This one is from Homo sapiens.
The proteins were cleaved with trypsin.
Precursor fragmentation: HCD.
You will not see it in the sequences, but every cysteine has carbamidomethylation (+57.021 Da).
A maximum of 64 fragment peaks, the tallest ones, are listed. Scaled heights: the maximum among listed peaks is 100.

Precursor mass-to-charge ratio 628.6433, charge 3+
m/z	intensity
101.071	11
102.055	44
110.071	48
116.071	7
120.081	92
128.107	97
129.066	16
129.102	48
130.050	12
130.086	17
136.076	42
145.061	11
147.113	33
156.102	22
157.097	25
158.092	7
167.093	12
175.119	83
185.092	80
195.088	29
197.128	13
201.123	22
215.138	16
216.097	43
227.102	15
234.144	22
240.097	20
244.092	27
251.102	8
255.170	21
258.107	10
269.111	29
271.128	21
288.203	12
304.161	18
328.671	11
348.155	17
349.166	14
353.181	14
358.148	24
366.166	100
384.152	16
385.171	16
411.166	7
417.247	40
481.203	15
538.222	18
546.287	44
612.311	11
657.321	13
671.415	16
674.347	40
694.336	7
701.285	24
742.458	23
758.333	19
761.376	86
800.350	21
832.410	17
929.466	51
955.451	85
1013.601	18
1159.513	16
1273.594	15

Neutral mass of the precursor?
With 1.00728 as the proton mass, (m/z − 1.00728) × 3 = 1882.908 Da.

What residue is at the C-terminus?
The residue is arginine (R).

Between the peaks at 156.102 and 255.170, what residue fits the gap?
The distance between the peaks is 99.068, which fits the residue mass of valine (V), 99.068.

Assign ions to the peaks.
- y1, 175.119
- y2, 304.161
- y3, 417.247
- y4, 546.287
- y5, 674.347
- y6, 761.376
- y7, 832.410
- y8, 929.466
- y10, 1159.513
- b1, 156.102
- b2, 255.170
- b5, 612.311
- b8, 955.451
- y1-NH3, 158.092
- y5-NH3, 657.321
- y5-H2O²⁺, 328.671
- a1, 128.107
- internal-GH-CO, 167.093
- internal-GH, 195.088
- internal-SQ, 216.097
- internal-QE-H2O, 240.097
- internal-QE, 258.107
- internal-YGH, 358.148
- internal-HLDD, 481.203
- immonium Q, 101.071
- immonium E, 102.055
- immonium H, 110.071
- immonium Y, 136.076

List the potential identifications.
(+42.01)-IVYGHLDDPASQEIER
Match probability: 0.99

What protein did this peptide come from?
Aconitate hydratase, mitochondrial (ACO2, Q99798), residues 69 to 84.